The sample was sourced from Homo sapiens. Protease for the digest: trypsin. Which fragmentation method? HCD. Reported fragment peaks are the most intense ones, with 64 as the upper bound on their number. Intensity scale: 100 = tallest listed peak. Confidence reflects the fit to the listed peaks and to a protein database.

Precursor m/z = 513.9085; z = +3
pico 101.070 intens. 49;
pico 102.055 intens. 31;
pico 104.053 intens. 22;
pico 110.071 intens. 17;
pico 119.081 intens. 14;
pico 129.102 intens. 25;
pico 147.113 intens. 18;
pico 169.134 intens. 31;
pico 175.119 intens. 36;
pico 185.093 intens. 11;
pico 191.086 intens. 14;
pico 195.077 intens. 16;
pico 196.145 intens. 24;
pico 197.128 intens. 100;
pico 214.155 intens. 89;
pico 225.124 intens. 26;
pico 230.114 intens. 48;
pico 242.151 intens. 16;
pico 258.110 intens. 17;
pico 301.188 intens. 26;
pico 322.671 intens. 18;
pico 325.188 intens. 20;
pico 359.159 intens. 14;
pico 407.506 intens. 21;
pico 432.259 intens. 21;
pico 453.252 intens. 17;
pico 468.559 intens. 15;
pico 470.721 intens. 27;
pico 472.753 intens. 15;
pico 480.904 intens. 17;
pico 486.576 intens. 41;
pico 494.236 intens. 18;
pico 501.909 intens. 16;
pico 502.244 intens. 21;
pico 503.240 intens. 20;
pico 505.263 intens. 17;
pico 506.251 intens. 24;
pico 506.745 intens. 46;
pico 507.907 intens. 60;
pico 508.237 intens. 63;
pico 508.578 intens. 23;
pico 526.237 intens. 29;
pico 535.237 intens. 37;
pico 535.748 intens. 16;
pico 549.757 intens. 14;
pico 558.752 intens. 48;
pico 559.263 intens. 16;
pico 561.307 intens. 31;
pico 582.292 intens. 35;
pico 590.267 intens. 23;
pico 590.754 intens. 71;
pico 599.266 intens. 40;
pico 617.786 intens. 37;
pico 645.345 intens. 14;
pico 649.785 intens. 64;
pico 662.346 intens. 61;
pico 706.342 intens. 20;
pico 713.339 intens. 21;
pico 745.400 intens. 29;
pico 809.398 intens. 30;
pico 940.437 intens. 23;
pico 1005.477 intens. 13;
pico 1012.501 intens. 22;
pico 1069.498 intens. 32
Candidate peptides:
  QLTQEMM(ox)TEKER (0.90)
  QLTQEM(ox)MTEKER (0.10)
The site of the modification is ambiguous.
Molecular formula: C61H106N18O24S2; Theoretical neutral mass: 1538.7069 Da; Error: -2.1 ppm; Bond coverage: 10 of 11; Species: Homo sapiens; Measured neutral mass: 1538.704 Da; Order taken from the database: K10-E11
Identified fragments for the leading candidate:
pico 101.070 intens. 49 a1;
pico 102.055 intens. 31 immonium E;
pico 104.053 intens. 22 immonium M;
pico 110.071 intens. 17 unknown;
pico 119.081 intens. 14 unknown;
pico 129.102 intens. 25 unknown;
pico 147.113 intens. 18 unknown;
pico 169.134 intens. 31 unknown;
pico 175.119 intens. 36 y1;
pico 185.093 intens. 11 unknown;
pico 191.086 intens. 14 unknown;
pico 195.077 intens. 16 unknown;
pico 196.145 intens. 24 unknown;
pico 197.128 intens. 100 unknown;
pico 214.155 intens. 89 a2;
pico 225.124 intens. 26 b2-NH3;
pico 230.114 intens. 48 internal TQ;
pico 242.151 intens. 16 b2;
pico 258.110 intens. 17 internal QE;
pico 301.188 intens. 26 unknown;
pico 322.671 intens. 18 y5-H2O++;
pico 325.188 intens. 20 b3-H2O;
pico 359.159 intens. 14 internal TQE;
pico 407.506 intens. 21 unknown;
pico 432.259 intens. 21 y3;
pico 453.252 intens. 17 b4-H2O;
pico 468.559 intens. 15 unknown;
pico 470.721 intens. 27 y7++;
pico 472.753 intens. 15 unknown;
pico 480.904 intens. 17 unknown;
pico 486.576 intens. 41 unknown;
pico 494.236 intens. 18 unknown;
pico 501.909 intens. 16 unknown;
pico 502.244 intens. 21 unknown;
pico 503.240 intens. 20 y8-CH4SO++;
pico 505.263 intens. 17 unknown;
pico 506.251 intens. 24 unknown;
pico 506.745 intens. 46 unknown;
pico 507.907 intens. 60 precursor-H2O+++;
pico 508.237 intens. 63 precursor-NH3+++;
pico 508.578 intens. 23 unknown;
pico 526.237 intens. 29 y8-H2O++;
pico 535.237 intens. 37 y8++;
pico 535.748 intens. 16 unknown;
pico 549.757 intens. 14 unknown;
pico 558.752 intens. 48 unknown;
pico 559.263 intens. 16 unknown;
pico 561.307 intens. 31 y4;
pico 582.292 intens. 35 b5-H2O;
pico 590.267 intens. 23 y9-H2O++;
pico 590.754 intens. 71 y9-NH3++;
pico 599.266 intens. 40 y9++;
pico 617.786 intens. 37 unknown;
pico 645.345 intens. 14 unknown;
pico 649.785 intens. 64 y10++;
pico 662.346 intens. 61 y5;
pico 706.342 intens. 20 y11++;
pico 713.339 intens. 21 b6-H2O;
pico 745.400 intens. 29 unknown;
pico 809.398 intens. 30 y6;
pico 940.437 intens. 23 y7;
pico 1005.477 intens. 13 y8-CH4SO;
pico 1012.501 intens. 22 unknown;
pico 1069.498 intens. 32 unknown